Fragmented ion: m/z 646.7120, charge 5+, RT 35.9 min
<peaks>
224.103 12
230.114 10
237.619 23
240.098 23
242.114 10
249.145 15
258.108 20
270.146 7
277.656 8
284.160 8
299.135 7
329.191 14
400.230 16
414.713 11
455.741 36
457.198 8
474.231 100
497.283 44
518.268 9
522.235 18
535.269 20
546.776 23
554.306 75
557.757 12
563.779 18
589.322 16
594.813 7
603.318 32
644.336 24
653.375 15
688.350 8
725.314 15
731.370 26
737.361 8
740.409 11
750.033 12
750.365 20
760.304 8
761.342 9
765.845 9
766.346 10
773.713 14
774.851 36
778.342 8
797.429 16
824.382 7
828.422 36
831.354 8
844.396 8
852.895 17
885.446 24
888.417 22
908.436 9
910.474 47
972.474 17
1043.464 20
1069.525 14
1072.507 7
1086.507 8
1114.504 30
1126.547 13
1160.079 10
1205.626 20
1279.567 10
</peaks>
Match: GPSGPP[Oxidation]GP[Oxidation]DGNKGEP[Oxidation]GVVGAVGTAGPSGPSGLP[Oxidation]GER - speculative, 15% or GPSGP[Oxidation]P[Oxidation]GPDGNKGEP[Oxidation]GVVGAVGTAGPSGPSGLP[Oxidation]GER - speculative, 15%
Annotated peaks, assuming the first:
| m/z | ion |
|---|---|
| 474.231 | y4 |
| 910.474 | y21-H2O++ |
| 828.422 | y8 |
| 774.851 | b17++ |
| 731.370 | y7 |
| 644.336 | y6 |
| 885.446 | y9 |
| 237.619 | y4++ |
| 888.417 | b20++ |
| 535.269 | y11++ |
| 563.779 | y12++ |
| 852.895 | b19++ |
| 972.474 | y10 |
| 725.314 | b16++ |
| 1069.525 | y11 |
| 1126.547 | y12 |
| 224.103 | b3-H2O |
| 414.713 | y8++ |
| 1279.567 | b14 |
| 242.114 | b3 |
| 766.346 | b17-NH3++ |
| 230.114 | internal GTA |
| 765.845 | b17-H2O++ |
| 284.160 | internal GLP[Oxidation] |
| 457.198 | y4-NH3 |
| 1072.507 | b25-NH3++ |
| 824.382 | b18++ |
| 270.146 | internal P[Oxidation]GV |
| 299.135 | b4 |

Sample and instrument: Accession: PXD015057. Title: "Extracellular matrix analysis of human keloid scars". Sample organism: Homo sapiens. Experimental condition: material: dermis (de-epithelialized skin); extract: 4 M guanidine hydrochloride (integral ECM fraction). Proteolytic enzyme: trypsin. The measurements were made on Q Exactive.